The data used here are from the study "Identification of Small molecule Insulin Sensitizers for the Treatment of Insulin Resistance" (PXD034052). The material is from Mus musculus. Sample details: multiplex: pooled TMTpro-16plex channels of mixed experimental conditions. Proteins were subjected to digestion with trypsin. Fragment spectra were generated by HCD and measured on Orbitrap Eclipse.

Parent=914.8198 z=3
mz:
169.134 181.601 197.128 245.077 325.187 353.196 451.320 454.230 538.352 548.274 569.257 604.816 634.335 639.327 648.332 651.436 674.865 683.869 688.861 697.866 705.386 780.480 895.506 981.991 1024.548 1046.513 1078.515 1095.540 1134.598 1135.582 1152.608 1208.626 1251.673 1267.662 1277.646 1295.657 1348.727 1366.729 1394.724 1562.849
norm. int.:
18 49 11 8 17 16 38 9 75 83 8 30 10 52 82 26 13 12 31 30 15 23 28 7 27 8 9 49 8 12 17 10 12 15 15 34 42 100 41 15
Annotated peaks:
mz,ion
451.320,y1
538.352,y2
651.436,y3
780.480,y4
895.506,y5
1024.548,y6
1152.608,y7
1251.673,y8
1348.727,y9
674.865,y9^2+
705.386,b3
353.196,b3^2+
1095.540,b6
548.274,b6^2+
1208.626,b7
604.816,b7^2+
1295.657,b8
648.332,b8^2+
1394.724,b9
697.866,b9^2+
981.991,b14^2+
1046.513,b15^2+
1134.598,y7-H2O
1135.582,y7-NH3
1078.515,b6-NH3
1277.646,b8-H2O
639.327,b8-H2O^2+
688.861,b9-H2O^2+
1267.662,a8
1366.729,a9
169.134,VP-CO internal
197.128,VP internal
245.077,ED internal
325.187,PVQ internal
454.230,PVQE internal
569.257,PVQED internal
What it could be:
1. [+304.2071]-REDFQDISVPVQEDELSK[+304.2071] [firm, 99%]
Formula: C107[13C]14H194N26[15N]4O41
Precursor mass error: +0.3 ppm
Explained intensity: 92%